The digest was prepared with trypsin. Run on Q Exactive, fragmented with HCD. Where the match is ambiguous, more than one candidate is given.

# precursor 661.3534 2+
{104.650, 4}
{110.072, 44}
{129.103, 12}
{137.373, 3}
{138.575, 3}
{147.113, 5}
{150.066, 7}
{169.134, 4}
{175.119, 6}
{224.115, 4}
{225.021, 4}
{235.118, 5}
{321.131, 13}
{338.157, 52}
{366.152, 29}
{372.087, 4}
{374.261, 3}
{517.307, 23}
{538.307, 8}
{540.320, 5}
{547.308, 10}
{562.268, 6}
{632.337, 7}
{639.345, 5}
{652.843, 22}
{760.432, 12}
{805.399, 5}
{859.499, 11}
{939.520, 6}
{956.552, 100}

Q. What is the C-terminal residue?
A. The residue is arginine (R).

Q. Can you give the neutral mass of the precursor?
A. 1320.692 Da, obtained as 2 × (m/z − 1.00728).

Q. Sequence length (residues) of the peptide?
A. Its length is 13 residues.

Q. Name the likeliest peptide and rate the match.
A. GGNHPVKDLATGR (confident)

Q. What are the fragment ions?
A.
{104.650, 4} [?]
{110.072, 44} [immonium H]
{129.103, 12} [?]
{137.373, 3} [?]
{138.575, 3} [?]
{147.113, 5} [?]
{150.066, 7} [?]
{169.134, 4} [?]
{175.119, 6} [y1]
{224.115, 4} [?]
{225.021, 4} [?]
{235.118, 5} [int(HP)]
{321.131, 13} [?]
{338.157, 52} [a4]
{366.152, 29} [b4]
{372.087, 4} [?]
{374.261, 3} [?]
{517.307, 23} [y5]
{538.307, 8} [y10-H2O++]
{540.320, 5} [?]
{547.308, 10} [y10++]
{562.268, 6} [b6]
{632.337, 7} [y6]
{639.345, 5} [?]
{652.843, 22} [prec-NH3++]
{760.432, 12} [y7]
{805.399, 5} [b8]
{859.499, 11} [y8]
{939.520, 6} [y9-NH3]
{956.552, 100} [y9]

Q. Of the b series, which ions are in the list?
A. b4, b6 and b8.

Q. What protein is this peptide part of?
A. Carbamoyl phosphate synthase small chain (carA, B0M8Z6, Anaerostipes caccae), residues 270 to 282.

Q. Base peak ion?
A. What appears at m/z 956.552 is y9, namely the last 9 residues (PVKDLATGR), charge 1+.

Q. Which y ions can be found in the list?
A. y1, y5, y6, y7, y8, y9 and y10.